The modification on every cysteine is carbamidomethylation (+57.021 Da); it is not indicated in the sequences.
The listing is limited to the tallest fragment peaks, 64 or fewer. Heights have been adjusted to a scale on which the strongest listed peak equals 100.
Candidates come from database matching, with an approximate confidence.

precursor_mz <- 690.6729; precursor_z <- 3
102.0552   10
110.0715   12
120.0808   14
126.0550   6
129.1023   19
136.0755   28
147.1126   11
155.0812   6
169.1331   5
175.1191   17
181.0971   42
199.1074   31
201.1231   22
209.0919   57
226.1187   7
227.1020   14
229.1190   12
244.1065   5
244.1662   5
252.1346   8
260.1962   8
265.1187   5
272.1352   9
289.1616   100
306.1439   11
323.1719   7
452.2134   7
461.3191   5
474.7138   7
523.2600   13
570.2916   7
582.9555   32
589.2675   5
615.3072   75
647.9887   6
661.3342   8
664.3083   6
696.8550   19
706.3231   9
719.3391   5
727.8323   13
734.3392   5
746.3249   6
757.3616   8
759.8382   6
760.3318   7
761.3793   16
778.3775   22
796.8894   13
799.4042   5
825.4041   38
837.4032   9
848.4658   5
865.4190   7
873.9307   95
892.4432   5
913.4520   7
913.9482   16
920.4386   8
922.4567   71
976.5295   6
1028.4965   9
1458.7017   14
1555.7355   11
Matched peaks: 102.0552 is a1, 136.0755 is immonium Y, 155.0812 is int(PG), 175.1191 is y1, 199.1074 is a2, 209.0919 is b2-H2O, 226.1187 is int(PQ), 227.1020 is b2, 252.1346 is int(PPG), 272.1352 is y2-NH3, 289.1616 is y2, 306.1439 is b3-H2O, 323.1719 is int(PPGA), 452.2134 is int(PPGAE), 523.2600 is y8^2, 582.9555 is y15^3, 615.3072 is y16^3, 661.3342 is y10^2, 664.3083 is y5, 696.8550 is y11^2, 757.3616 is int(PQRYPD), 761.3793 is y12^2, 796.8894 is y13^2, 825.4041 is y14^2, 865.4190 is y15-NH3^2, 873.9307 is y15^2, 913.4520 is y16-H2O^2, 913.9482 is y16-NH3^2, 922.4567 is y16^2, 1028.4965 is y8-NH3
Likeliest peptide: EPPPGAEAYIPQRYPDNR, secure
PTMs: none
Formula: C92H136N26O29
Mass error: +0.1 ppm
Intensity explained: 69%
Backbone bonds with an ion: 11 of 17
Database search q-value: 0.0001
Observed mass: 2068.997 Da
Order not shown by the fragments: E1-P2, Y9-I10, P11-R13, Y14-D16

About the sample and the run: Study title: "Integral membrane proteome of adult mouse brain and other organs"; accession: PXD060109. Biological source: Mus musculus. Recorded for this sample: genotype: wild type; material: kidney; extract: integral membrane fraction (carbonate-extracted); time: adult. Proteolysis was carried out with trypsin.